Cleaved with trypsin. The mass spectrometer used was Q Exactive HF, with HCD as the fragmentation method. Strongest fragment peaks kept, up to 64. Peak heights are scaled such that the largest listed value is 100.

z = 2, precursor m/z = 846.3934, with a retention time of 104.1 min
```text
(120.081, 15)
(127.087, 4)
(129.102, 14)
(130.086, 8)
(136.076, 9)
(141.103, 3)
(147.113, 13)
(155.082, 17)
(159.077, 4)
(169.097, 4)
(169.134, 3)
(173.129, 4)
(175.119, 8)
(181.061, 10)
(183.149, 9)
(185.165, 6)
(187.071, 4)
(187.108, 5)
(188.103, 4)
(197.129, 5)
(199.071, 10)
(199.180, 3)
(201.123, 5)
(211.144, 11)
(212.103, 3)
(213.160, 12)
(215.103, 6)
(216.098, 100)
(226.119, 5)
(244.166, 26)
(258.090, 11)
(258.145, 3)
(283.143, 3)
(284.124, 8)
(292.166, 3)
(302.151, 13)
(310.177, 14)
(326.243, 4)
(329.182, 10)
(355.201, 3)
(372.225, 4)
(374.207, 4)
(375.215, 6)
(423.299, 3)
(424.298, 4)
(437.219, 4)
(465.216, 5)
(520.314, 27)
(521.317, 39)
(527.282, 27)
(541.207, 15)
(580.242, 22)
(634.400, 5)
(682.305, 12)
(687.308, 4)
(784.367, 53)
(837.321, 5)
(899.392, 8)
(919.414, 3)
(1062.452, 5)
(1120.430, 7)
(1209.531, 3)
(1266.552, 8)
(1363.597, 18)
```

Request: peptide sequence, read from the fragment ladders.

Converting the precursor at m/z 846.3934 (2+) to neutral mass gives 1690.772 Da.

With water plus a proton (19.018) as the starting point, the y ladder from the C-terminus reads:
y1 147.113: +128.095 = K
y2 244.166: +97.053 = P
y 527.282: +283.116 = a gap that may be P + W (this step gives no order)
y 687.308: +160.026 = C(+57.02)
y 784.367: +97.059 = P
y 899.392: +115.025 = D
y 1062.452: +163.060 = Y
y 1209.531: +147.079 = F
y 1266.552: +57.021 = G
y 1363.597: +97.045 = P
Interval from the last y ion to the full peptide (MH+): 328.18 = a stretch that the mass alone does not identify

From a start of one proton (1.007), the b ions read from the N-terminal end:
b2 216.098: +215.091 = a gap that may be N + T, or Q + S (this step gives no order)
b3 329.182: +113.084 = L/I

That gives {215.091}LPGFYDPC[Carbamidomethyl]{283.116}PK; these steps do not settle the rest. Leu and Ile weigh the same, so both are written L.

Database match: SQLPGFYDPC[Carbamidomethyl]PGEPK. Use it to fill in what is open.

SQ weighs 215.091, for the gap of 215.091.
PGE weighs 283.117, for the gap of 283.116.
Total: 1690.766 Da calculated, 1690.772 Da from the precursor.

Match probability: 0.99
Fragment ions: 147.113 -> y1 +K | 244.166 -> y2 +P | 527.282 -> y5 +PGE | 687.308 -> y6 +C[Carbamidomethyl] | 784.367 -> y7 +P | 899.392 -> y8 +D | 1062.452 -> y9 +Y | 1209.531 -> y10 +F | 1266.552 -> y11 +G | 1363.597 -> y12 +P | 682.305 -> y12(2+) | 216.098 -> b2 +SQ | 329.182 -> b3 +L | 129.102 -> y1-H2O | 130.086 -> y1-NH3 | 355.201 -> y3-H2O | 199.071 -> b2-NH3 | 188.103 -> a2 | 127.087 -> internal PG-CO | 155.082 -> internal PG | 159.077 -> internal GE-CO | 183.149 -> internal LP-CO | 187.071 -> internal GE | 211.144 -> internal LP | 258.090 -> internal PC[Carbamidomethyl] | 284.124 -> internal PGE | 302.151 -> internal PGF | 465.216 -> internal PGFY | 541.207 -> internal PC[Carbamidomethyl]PGE | 580.242 -> internal PGFYD | 120.081 -> immonium F | 136.076 -> immonium Y